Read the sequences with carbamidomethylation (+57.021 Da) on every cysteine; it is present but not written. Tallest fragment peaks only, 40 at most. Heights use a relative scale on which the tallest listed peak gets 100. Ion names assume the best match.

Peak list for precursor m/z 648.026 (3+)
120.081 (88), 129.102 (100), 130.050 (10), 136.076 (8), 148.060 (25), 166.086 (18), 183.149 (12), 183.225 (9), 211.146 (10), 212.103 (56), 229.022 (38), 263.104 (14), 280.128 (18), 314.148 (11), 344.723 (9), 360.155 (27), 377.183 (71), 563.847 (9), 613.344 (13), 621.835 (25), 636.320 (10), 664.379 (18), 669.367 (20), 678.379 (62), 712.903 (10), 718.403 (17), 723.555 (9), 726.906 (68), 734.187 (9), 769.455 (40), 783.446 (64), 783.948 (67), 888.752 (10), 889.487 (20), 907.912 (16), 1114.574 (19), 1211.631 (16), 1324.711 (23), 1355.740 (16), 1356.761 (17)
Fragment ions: 166.086 y1 +F, 280.128 y2 +N, 377.183 y3 +P, 621.835 b11^2+, 1355.740 b12 +L, 678.379 b12^2+, 726.906 b13^2+ +P, 783.446 b14^2+ +L, 263.104 y2-NH3, 360.155 y3-NH3, 669.367 b12-H2O^2+, 212.103 internal-PN, 120.081 imm F, 783.948 b14^2+ isotope
Best match: KLLEGEESRISLPLPNF - 90%
Modifications: none; Calculated mass: 1941.0571 Da; Backbone bonds with an ion: 6 of 16; Source protein: Vimentin (VIM, P08670); Taxon: Homo sapiens; Observed mass: 1941.056 Da; Termini: one end was not made by the enzyme; Residues the ladder does not order: K1-S11

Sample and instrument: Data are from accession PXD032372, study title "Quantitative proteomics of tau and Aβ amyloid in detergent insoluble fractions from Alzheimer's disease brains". Sampled organism(s): Homo sapiens. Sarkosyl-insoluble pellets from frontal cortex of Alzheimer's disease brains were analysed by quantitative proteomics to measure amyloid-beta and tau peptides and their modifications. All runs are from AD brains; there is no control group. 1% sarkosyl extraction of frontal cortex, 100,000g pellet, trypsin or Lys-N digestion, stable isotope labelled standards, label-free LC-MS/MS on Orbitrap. Experimental condition: material: frontal cortex; clinical group: Alzheimer's disease. Digestion enzyme: Lys-N. Peptides were fragmented with HCD and the spectra were recorded on Orbitrap Eclipse.